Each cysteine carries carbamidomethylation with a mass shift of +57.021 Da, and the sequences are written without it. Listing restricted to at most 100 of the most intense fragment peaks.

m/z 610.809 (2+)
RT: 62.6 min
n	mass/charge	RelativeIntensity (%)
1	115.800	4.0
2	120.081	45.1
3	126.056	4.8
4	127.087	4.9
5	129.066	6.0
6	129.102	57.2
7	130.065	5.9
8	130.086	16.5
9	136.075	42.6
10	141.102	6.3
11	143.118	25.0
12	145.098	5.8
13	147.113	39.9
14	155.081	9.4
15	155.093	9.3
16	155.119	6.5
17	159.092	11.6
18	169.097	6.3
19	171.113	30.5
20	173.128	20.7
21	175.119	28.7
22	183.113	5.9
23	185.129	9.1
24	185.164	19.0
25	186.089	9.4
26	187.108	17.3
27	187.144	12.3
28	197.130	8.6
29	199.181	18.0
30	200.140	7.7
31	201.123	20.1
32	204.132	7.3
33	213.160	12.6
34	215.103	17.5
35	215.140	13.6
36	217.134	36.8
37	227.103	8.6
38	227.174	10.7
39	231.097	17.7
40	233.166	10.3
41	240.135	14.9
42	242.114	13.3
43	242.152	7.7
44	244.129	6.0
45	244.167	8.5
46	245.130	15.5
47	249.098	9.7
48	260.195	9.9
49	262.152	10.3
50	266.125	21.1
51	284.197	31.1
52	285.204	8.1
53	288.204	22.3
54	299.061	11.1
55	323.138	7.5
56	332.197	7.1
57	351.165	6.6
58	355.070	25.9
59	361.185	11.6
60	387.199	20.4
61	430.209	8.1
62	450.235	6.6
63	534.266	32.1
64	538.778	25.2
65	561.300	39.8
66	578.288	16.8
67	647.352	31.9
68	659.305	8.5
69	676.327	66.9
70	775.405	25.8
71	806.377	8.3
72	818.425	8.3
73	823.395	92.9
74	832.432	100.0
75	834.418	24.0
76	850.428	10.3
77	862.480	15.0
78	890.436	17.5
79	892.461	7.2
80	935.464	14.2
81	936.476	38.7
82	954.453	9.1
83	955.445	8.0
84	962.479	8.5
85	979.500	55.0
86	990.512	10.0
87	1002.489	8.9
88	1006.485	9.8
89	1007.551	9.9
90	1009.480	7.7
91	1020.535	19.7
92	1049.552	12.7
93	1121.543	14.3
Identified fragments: 231.097 is y2+ +PD | 387.199 is y3+ +R | 534.266 is y4+ +F | 647.352 is y5+ +L | 775.405 is y6+ +Q | 832.432 is y7+ +G | 979.500 is y8+ +F | 538.778 is y9++ +P | 242.114 is b3+ +SGP | 834.418 is b8+ | 990.512 is b9+ +R | 962.479 is y8-NH3+ | 430.209 is internal-PFGQ | 120.081 is immonium F
Top hit: SGPFGQLFRPD
Posterior probability: 50%
Next best: SGPFGQIFRPD (50%)
The sequence fits with Ile and with Leu.

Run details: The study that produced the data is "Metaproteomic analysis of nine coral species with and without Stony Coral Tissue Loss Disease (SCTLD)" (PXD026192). Sample conditions: organism: Diploria labyrinthiformis; material: coral nubbin (tissue with skeleton). Digest: trypsin. The mass spectrometer used for acquisition was Orbitrap Fusion Lumos.